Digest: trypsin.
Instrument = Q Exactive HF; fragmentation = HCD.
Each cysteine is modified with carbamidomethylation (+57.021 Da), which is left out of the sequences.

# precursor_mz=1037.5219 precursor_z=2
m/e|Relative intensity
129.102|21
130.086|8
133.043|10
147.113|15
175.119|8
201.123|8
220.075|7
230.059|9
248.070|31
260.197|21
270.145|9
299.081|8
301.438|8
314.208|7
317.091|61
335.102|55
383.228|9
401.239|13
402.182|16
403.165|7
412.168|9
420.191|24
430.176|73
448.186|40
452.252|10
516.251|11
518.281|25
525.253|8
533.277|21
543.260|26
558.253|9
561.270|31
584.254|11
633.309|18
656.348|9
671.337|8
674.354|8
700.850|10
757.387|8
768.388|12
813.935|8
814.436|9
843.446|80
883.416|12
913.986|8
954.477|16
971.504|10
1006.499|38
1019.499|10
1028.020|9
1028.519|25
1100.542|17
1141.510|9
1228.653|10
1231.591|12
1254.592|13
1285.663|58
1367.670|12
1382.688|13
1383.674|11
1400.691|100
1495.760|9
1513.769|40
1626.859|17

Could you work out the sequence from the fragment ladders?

The neutral mass calculated from the precursor m/z 1037.5219 and charge 2+ is 2073.029 Da.

y ions: C-terminus first, starting mass water plus a proton (19.018):
y1 147.113: +128.095 = K
y2 260.197: +113.084 = L/I
y4 518.281: +258.084 = a gap consistent with E + E
y5 633.309: +115.028 = D
y7 843.446: +210.137 = a gap that may be L/I + P (this step gives no order)
y8 971.504: +128.058 = Q
y9 1100.542: +129.038 = E
y11 1285.663: +185.121 = a gap that may be G + K (this step gives no order)
y12 1400.691: +115.028 = a gap consistent with D
y13 1513.769: +113.078 = L/I
y14 1626.859: +113.090 = L/I
Gap between the last y ion and the whole peptide (MH+): 447.18 = an unassigned stretch

b series, N-terminal residue first, counted from a proton (1.007):
b2 248.070: +247.063 = a gap that may be C(+57.02) + S (this step gives no order)
b3 335.102: +87.032 = S
b4 448.186: +113.084 = L/I
b5 561.270: +113.084 = L/I
b6 674.354: +113.084 = L/I
b? 1231.591: +557.237 = an unassigned stretch

That gives {247.063}SLLL{115.028}{185.121}EQ{210.137}D{258.084}LK; these steps do not settle the rest. Each L may be isoleucine.

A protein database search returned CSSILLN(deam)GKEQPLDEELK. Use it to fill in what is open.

C(cam)S weighs 247.063, for the gap of 247.063.
N(deam) weighs 115.027, for the gap of 115.028.
GK weighs 185.116, for the gap of 185.121.
PL weighs 210.137, for the gap of 210.137.
EE weighs 258.085, for the gap of 258.084.
The peptide's calculated mass is 2073.030 Da.

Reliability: 99%
Peak annotations: 147.11 = y1, 260.20 = y2, 518.28 = y4, 633.31 = y5, 843.45 = y7, 971.50 = y8, 1100.54 = y9, 1285.66 = y11, 1400.69 = y12, 700.85 = y12 2+, 1513.77 = y13, 757.39 = y13 2+, 1626.86 = y14, 813.94 = y14 2+, 913.99 = y16 2+, 248.07 = b2, 335.10 = b3, 448.19 = b4, 561.27 = b5, 674.35 = b6, 1231.59 = b11, 129.10 = y1-H2O, 130.09 = y1-NH3, 954.48 = y8-NH3, 1382.69 = y12-H2O, 1383.67 = y12-NH3, 1495.76 = y13-H2O, 230.06 = b2-H2O, 317.09 = b3-H2O, 430.18 = b4-H2O, 543.26 = b5-H2O, 656.35 = b6-H2O, 133.04 = a1, 220.08 = a2, 420.19 = a4, 533.28 = a5, 1028.52 = prec-H2O 2+, 201.12 = int(SI), 314.21 = int(SIL), 401.24 = int(SSIL), 584.25 = int(PLDEE), 814.44 = y14 2+ iso1